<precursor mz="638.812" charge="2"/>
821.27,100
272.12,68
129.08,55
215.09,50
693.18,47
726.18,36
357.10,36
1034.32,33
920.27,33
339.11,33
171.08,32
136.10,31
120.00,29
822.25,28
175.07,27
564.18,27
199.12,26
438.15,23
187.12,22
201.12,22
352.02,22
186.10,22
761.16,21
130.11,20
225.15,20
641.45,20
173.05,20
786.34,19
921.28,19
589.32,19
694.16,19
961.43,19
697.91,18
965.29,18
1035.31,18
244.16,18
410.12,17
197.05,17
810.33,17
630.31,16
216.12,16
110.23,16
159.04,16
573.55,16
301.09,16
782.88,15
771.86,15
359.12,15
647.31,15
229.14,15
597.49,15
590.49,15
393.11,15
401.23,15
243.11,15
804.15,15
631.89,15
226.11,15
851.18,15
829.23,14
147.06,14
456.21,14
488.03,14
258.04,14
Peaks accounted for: 175.07 -> y1 +R | 272.12 -> y2 +P | 401.23 -> y3 +E | 564.18 -> y4 +Y | 693.18 -> y5 +E | 821.27 -> y6 +Q | 920.27 -> y7 +V | 1034.32 -> y8 +N | 243.11 -> b2 +EL | 357.10 -> b3 +N | 456.21 -> b4 +V | 339.11 -> b3-18 | 438.15 -> b4-18 | 215.09 -> a2 | 136.10 -> imm. Y | 694.16 -> y5 isotope | 822.25 -> y6 isotope | 921.28 -> y7 isotope | 1035.31 -> y8 isotope
Plausible peptides:
1) ELNVQEYEPR	secure, 99%
Molecular formula: C55H85N15O20
Matched intensity: 42%
Cleavages seen: 8 of 9
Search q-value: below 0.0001
From protein: Transcription initiation factor TFIID subunit 9 (Taf9, Q27272)
Taxon: Drosophila melanogaster
Order taken from the database: E1-L2

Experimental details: Species listed for the study: Drosophila melanogaster and Homo sapiens. Conditions of this sample: strain: S2. Digestion of the proteins employed trypsin. Mass spectrometer used: Orbitrap Fusion. The fragment scans are low resolution (about ±0.5 m/z).